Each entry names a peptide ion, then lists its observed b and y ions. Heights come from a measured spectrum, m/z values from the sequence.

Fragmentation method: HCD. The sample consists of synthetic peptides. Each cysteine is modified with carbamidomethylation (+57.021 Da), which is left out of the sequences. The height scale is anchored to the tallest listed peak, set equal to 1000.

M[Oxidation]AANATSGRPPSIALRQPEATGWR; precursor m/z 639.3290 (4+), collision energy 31
175.119 : 91 = y1; 219.080 : 450 = b2; 290.117 : 173 = b3; 404.160 : 48 = b4; 408.704 : 15 = y7^2; 475.197 : 49 = b5; 519.267 : 23 = y4; 550.783 : 9 = y9^2;
560.306 : 40 = y15^3; 590.305 : 47 = y5; 607.325 : 28 = y10^2; 612.339 : 34 = y16^3; 631.346 : 139 = y17^3; 635.814 : 39 = b13^2; 642.844 : 22 = y11^2; 660.357 : 337 = y18^3;
679.350 : 19 = b20^3; 694.040 : 565 = y19^3; 699.386 : 20 = y12^2; 717.719 : 444 = y20^3; 755.733 : 1000 = y21^3; 779.412 : 918 = y22^3; 791.428 : 38 = y14^2; 803.091 : 302 = y23^3;
816.400 : 83 = y7; 839.955 : 190 = y15^2; 944.458 : 40 = y8

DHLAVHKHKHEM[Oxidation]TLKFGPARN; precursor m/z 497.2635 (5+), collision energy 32
133.061 : 562 = y1; 229.130 : 382 = y4^2; 253.093 : 1000 = b2; 257.640 : 85 = y5^2; 289.162 : 46 = y2; 331.174 : 125 = y6^2; 337.174 : 55 = b6^2; 360.199 : 197 = y3;
366.177 : 254 = b3; 395.222 : 61 = y7^2; 401.222 : 141 = b7^2; 437.214 : 266 = b4; 444.902 : 75 = b11^3; 457.252 : 610 = y4; 472.907 : 102 = y12^3; 502.288 : 106 = y9^2;
514.273 : 872 = y5; 533.799 : 97 = b9^2; 536.283 : 270 = b5; 561.291 : 367 = y14^3; 565.291 : 106 = b14^3; 575.805 : 122 = y10^2; 603.990 : 170 = y15^3; 640.327 : 66 = y11^2;
649.676 : 85 = y16^3; 661.342 : 468 = y6; 708.856 : 159 = y12^2; 772.904 : 61 = y13^2; 789.437 : 71 = y7; 801.437 : 87 = b7

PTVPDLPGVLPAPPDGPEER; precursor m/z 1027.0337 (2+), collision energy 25
175.119 : 80 = y1; 199.108 : 135 = b2; 298.176 : 293 = b3; 304.162 : 49 = y2; 395.229 : 26 = b4; 510.256 : 225 = b5; 530.257 : 29 = y4; 587.278 : 655 = y5;
589.296 : 31 = y11^2; 623.340 : 745 = b6; 715.867 : 235 = y14^2; 720.393 : 48 = b7; 772.409 : 133 = y15^2; 777.414 : 40 = b8; 799.358 : 61 = y7; 876.483 : 211 = b9;
878.449 : 810 = y17^2; 896.411 : 601 = y8; 927.983 : 143 = y18^2; 967.448 : 46 = y9; 989.567 : 341 = b10; 1064.501 : 1000 = y10; 1157.656 : 214 = b12; 1177.585 : 368 = y11;
1254.709 : 21 = b13; 1276.653 : 39 = y12; 1333.675 : 71 = y13; 1430.727 : 918 = y14; 1466.789 : 86 = b15; 1543.812 : 76 = y15; 1755.891 : 173 = y17

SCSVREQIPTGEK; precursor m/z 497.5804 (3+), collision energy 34
147.113 : 163 = y1; 248.070 : 177 = b2; 266.142 : 133 = y5^2; 276.155 : 40 = y2; 295.639 : 7 = b5^2; 333.177 : 140 = y3; 335.102 : 11 = b3; 360.161 : 15 = b6^2;
424.190 : 59 = b7^2; 434.225 : 143 = y4; 480.732 : 17 = b8^2; 529.285 : 56 = y9^2; 531.277 : 648 = y5; 578.820 : 109 = y10^2; 622.336 : 1000 = y11^2; 644.361 : 37 = y6;
702.351 : 124 = y12^2; 719.314 : 39 = b6; 847.373 : 199 = b7; 960.457 : 37 = b8

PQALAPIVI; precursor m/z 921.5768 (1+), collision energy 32
226.119 : 588 = b2; 231.170 : 97 = y2; 297.156 : 1000 = b3; 344.254 : 9 = y3; 410.240 : 550 = b4; 441.307 : 244 = y4; 481.277 : 458 = b5; 512.344 : 64 = y5;
578.330 : 121 = b6; 691.414 : 85 = b7; 790.482 : 46 = b8